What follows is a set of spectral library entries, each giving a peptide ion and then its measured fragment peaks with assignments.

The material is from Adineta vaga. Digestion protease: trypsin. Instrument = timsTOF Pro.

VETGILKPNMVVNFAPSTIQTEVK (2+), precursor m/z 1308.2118
-----
325.151	0.10
341.253	0.11
369.180	0.09 "b4-H2O"
387.190	0.21 "b4"
442.212	0.10 "internal PNMV"
454.271	0.09
472.276	0.28 "a5"
476.273	0.12 "y4"
500.274	0.50 "b5"
512.315	0.09
513.335	0.14
514.287	0.13
541.283	0.13 "internal PNMVV"
570.313	0.16
585.359	0.12 "a6"
592.334	0.09
604.330	0.34 "y5"
611.348	0.10
613.324	0.12
613.358	1.00 "b6"
683.391	0.14
713.350	0.12
717.413	0.13 "y6"
741.450	0.84 "b7"
756.924	0.09
841.412	0.10
842.417	0.20
899.490	0.10 "b17²⁺"
956.539	0.11
1002.036	0.18 "y18²⁺"
1002.549	0.25 "y9"
1015.541	0.83
1059.090	0.10
1086.583	0.56
1121.100	0.19 "b21²⁺"
1183.673	0.17
1187.140	0.13
1194.159	0.12 "y22²⁺"
1226.654	0.13 "b23-NH3²⁺"
1233.656	0.14
1236.172	0.28
1251.652	0.11
1258.630	0.09
1260.134	0.10
1272.665	0.09
1273.356	0.10
1276.013	0.14
1277.692	0.11
1281.723	0.35 "b12"
1287.247	0.11
1290.464	0.10
1292.974	0.11
1299.390	0.12
1299.675	0.31
1299.709	0.32 "precursor-NH3²⁺"
1301.261	0.09
1301.834	0.09
1305.956	0.13
1311.243	0.10
1311.503	0.17
1312.548	0.11
1334.699	0.22 "y12"
1335.682	0.13
1386.231	0.09
-----
Conf.: almost certain, 99%

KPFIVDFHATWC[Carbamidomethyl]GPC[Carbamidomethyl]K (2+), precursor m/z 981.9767
-----
319.159	0.01
358.216	0.01 "internal PFI"
382.142	0.01
456.279	0.02
486.304	0.02 "b4"
568.318	0.01
586.380	0.02
621.249	0.02 "y5"
637.273	0.01
642.281	0.01
655.277	0.04
700.404	0.03 "b6"
704.279	0.01
714.317	0.02
754.841	0.01
772.325	0.02
817.345	0.01
845.363	0.02
854.392	0.01
861.908	0.01
862.392	0.01
869.401	0.02 "y14²⁺"
881.424	0.02
893.389	0.01
895.924	0.01
900.442	0.01
917.917	0.01 "y15²⁺"
917.935	0.02
918.403	0.02
918.432	0.03
918.919	0.02
920.473	0.02
937.464	0.01
964.941	0.01
972.958	0.01 "precursor-H2O²⁺"
972.975	0.02
973.461	0.06 "precursor-NH3²⁺"
973.975	0.12
979.411	0.02 "y8"
983.814	0.01
984.515	1.00 "b8"
984.901	0.02
985.505	0.01
1007.560	0.02
1116.477	0.02 "y9"
1263.546	0.01 "y10"
1323.674	0.01
1378.574	0.02 "y11"
1488.724	0.01
-----
Conf.: almost certain, 99%

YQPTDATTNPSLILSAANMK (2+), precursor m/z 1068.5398
-----
275.103	0.03 "b2-NH3"
292.129	0.13 "b2"
314.136	0.03 "internal PTD"
385.173	0.04 "internal PTDA"
392.199	0.03 "y3"
463.235	0.07 "y4"
468.208	0.02
486.222	0.05 "internal PTDAT"
534.273	0.06 "y5"
551.247	0.02
569.260	0.02
570.261	0.03
587.260	0.04
588.244	0.02
605.257	0.07 "b5"
621.304	0.16 "y6"
658.283	0.02 "b6-H2O"
659.287	0.02
676.292	0.12 "b6"
683.300	0.03
684.294	0.05
701.312	0.11
729.317	0.03
734.386	0.16 "y7"
759.326	0.03 "b7-H2O"
760.341	0.02
777.342	0.12 "b7"
843.353	0.04
844.369	0.04
847.469	0.14 "y8"
849.468	0.02
860.380	0.05 "b8-H2O"
867.491	0.02
878.388	0.08 "b8"
904.965	0.02
913.969	0.06 "y18-H2O²⁺"
922.975	1.00 "y18²⁺"
924.007	0.02
948.406	0.02
957.398	0.02
960.552	0.02 "y9"
964.480	0.02
965.486	0.04
974.419	0.08 "b9-H2O"
975.410	0.05 "b9-NH3"
977.991	0.02 "y19-H2O²⁺"
987.003	0.03 "y19²⁺"
988.004	0.03
992.432	0.16 "b9"
1051.032	0.02
1051.526	0.03
1059.484	0.05
1059.532	0.06 "precursor-H2O²⁺"
1060.025	0.12 "precursor-NH3²⁺"
1111.562	0.03
1144.639	0.26 "y11"
1169.489	0.02
1171.496	0.02
1258.684	0.06 "y12"
1271.579	0.02 "b12-H2O"
1290.601	0.02
1359.727	0.05 "y13"
1460.765	0.03 "y14"
1462.783	0.02
-----
Conf.: almost certain, 99%

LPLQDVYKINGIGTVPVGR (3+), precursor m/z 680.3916
-----
274.104	0.21
359.191	0.06
369.177	0.18
387.187	0.13
408.227	0.26
428.262	0.29 "y4"
443.231	0.07
452.283	0.10 "b4"
454.231	0.08 "internal PLQD"
458.311	0.11
471.280	0.12
471.774	0.06
486.257	0.16
487.268	0.06
499.273	0.16
527.332	0.12 "y5"
564.327	0.14
587.351	0.30
599.336	0.07
604.797	0.11
610.683	0.08
612.835	0.08 "b11-NH3²⁺"
621.348	0.06 "b11²⁺"
621.855	0.14
628.379	0.13 "y6"
642.701	0.61 "y18³⁺"
655.384	0.06
660.674	0.06
663.894	0.22
665.720	0.06
669.342	0.07
669.384	0.07 "b12-NH3²⁺"
674.392	0.08 "precursor-H2O³⁺"
674.722	0.14 "precursor-NH3³⁺"
675.014	0.28
677.889	0.15 "b12²⁺"
678.391	0.21 "y13-H2O²⁺"
685.399	0.67 "y7"
718.393	0.20
721.858	0.19
737.432	0.08
741.355	0.12
756.925	0.06 "b14²⁺"
778.400	1.00
794.446	0.38 "y15²⁺"
798.480	0.18 "y8"
805.425	0.07
815.445	0.30
827.934	0.89
840.424	0.11
849.963	0.08 "y16-NH3²⁺"
855.502	0.19 "y9"
858.479	0.16 "y16²⁺"
884.475	0.40
884.978	0.61
912.523	0.62
915.018	0.13 "y17²⁺"
934.996	0.09
953.521	0.06
954.504	0.06
963.542	0.06 "y18²⁺"
964.048	0.11 "y18²⁺+i"
1025.616	0.11
1026.603	0.08
-----
Conf.: almost certain, 99%

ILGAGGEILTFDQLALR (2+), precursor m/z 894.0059
-----
284.199	0.07 "b3"
299.171	0.09 "internal LGAG"
318.144	0.11
353.184	0.07
355.234	0.14 "b4"
372.150	0.07
383.228	0.07
384.234	0.08
384.259	0.11
405.179	0.32
417.184	0.08
423.188	0.37
473.243	0.08
475.289	0.08 "internal ILTF"
485.238	0.18
490.268	0.13
491.248	0.11
496.311	0.09
500.253	0.17
508.280	0.12
518.262	0.21
536.273	0.19
570.324	0.21 "a7"
571.336	0.08
580.312	0.16 "b7-H2O"
583.351	0.10 "y5-NH3"
598.320	0.38 "b7"
600.393	0.08
615.310	0.07
629.364	0.45
630.294	0.14
683.412	0.08 "a8"
685.912	0.08
693.392	0.07 "b8-H2O"
711.403	0.51 "b8"
715.412	0.24 "y6"
771.914	0.08 "y15-H2O²⁺"
780.397	0.07
780.921	0.29 "y15²⁺"
782.414	0.10
786.473	0.47
824.487	0.11 "b9"
837.470	0.13 "y16²⁺"
837.966	0.19 "y16²⁺+i"
857.449	0.09
862.481	0.34 "y7"
877.445	0.10
884.999	0.08 "precursor-H2O²⁺"
895.986	0.25
896.137	0.09
896.465	0.13
900.516	0.30
942.468	0.08
963.528	0.48 "y8"
976.557	0.08
1007.530	0.09
1013.596	0.13
1047.613	0.08
1076.608	0.61 "y9"
1133.567	0.07
1157.692	0.08
1189.689	0.25 "y10"
1257.718	1.00
1432.779	0.10 "y13"
-----
Conf.: almost certain, 99%

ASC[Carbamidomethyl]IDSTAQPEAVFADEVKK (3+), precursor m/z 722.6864
-----
210.087	0.10
246.127	0.19
275.209	0.09 "y2"
286.105	0.10
298.140	0.14 "internal PEA"
301.097	0.52 "b3-H2O"
319.107	0.38 "b3"
341.183	0.15
357.142	0.23
375.151	0.18 "internal DSTA"
381.176	0.11
389.149	0.31 "internal C[Carbamidomethyl]ID"
397.208	0.11 "internal PEAV"
404.198	0.08
418.729	0.09 "y7²⁺"
433.193	0.08
476.179	0.15 "internal SC[Carbamidomethyl]ID"
485.198	0.13
503.211	0.23
503.321	0.16 "y4"
547.218	0.18 "b5"
559.218	0.16
562.252	0.13
612.247	0.08
616.295	0.14
616.831	0.83 "y11²⁺"
618.350	0.18 "y5"
619.342	0.18
630.256	0.16
649.275	0.08
665.294	0.12
669.996	0.11 "y18³⁺"
671.854	0.21 "y12-H2O²⁺"
672.353	0.36 "y6-NH3"
680.859	0.10 "y12²⁺"
689.384	0.49 "y6"
699.274	0.13
716.380	0.12 "y13²⁺"
716.872	0.08
717.286	0.24 "b7-H2O"
731.343	0.09
735.295	0.17 "b7"
766.902	0.13 "y14²⁺"
770.310	0.11
776.328	0.18
788.323	0.16 "b8-H2O"
806.337	0.18 "b8"
810.419	0.14 "y15²⁺"
823.355	0.08
836.448	1.00 "y7"
859.386	0.11
859.919	0.07
867.931	0.41 "y16²⁺"
911.429	0.12
916.385	0.08 "b9-H2O"
916.466	0.08
924.476	0.31 "y17²⁺"
934.395	0.14 "b9"
935.519	0.39 "y8"
1003.512	0.08
1004.489	0.07 "y18²⁺"
1006.555	0.39 "y9"
1135.599	0.17 "y10"
1232.652	0.83 "y11"
-----
Conf.: almost certain, 99%